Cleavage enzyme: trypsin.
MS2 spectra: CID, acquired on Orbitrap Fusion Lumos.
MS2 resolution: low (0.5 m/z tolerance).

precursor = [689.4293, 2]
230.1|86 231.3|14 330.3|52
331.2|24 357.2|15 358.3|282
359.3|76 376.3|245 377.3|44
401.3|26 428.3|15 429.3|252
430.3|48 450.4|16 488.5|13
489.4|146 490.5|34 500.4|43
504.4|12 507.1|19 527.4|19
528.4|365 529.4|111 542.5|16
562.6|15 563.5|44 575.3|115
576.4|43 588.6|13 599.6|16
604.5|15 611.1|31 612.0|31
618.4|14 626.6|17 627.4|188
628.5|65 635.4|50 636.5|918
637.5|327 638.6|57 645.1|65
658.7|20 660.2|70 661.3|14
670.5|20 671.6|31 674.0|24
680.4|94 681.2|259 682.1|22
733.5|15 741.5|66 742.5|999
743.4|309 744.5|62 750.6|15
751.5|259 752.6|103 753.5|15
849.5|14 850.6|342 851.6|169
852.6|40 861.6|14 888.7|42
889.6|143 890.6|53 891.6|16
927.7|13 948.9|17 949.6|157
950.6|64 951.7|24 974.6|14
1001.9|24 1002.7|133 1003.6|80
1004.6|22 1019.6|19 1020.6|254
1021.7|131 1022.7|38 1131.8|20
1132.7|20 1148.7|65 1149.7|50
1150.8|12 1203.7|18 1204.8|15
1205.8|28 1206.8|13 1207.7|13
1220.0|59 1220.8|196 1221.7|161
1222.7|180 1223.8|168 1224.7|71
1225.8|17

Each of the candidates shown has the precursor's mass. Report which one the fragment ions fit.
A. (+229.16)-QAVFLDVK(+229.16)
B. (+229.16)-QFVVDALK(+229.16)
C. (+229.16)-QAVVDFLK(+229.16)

Option C.

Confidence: 0.99
Annotation:
742.5 → b5
636.5 → y3
528.4 → b3
850.6 → y5
637.5 → y3 13C
743.4 → b5 13C
358.3 → b1
751.5 → y4
1020.6 → y7
429.3 → b2
376.3 → y1
627.4 → b4
851.6 → y5 13C
949.6 → y6
489.4 → y2
889.6 → b6
1002.7 → b7
1021.7 → y7 13C
529.4 → b3 13C
752.6 → y4 13C
680.4 → precursor-H2O^2
628.5 → b4 13C
950.6 → y6 13C
890.6 → b6 13C
330.3 → a1
430.3 → b2 13C
377.3 → y1 13C
500.4 → a3
490.5 → y2 13C
401.3 → a2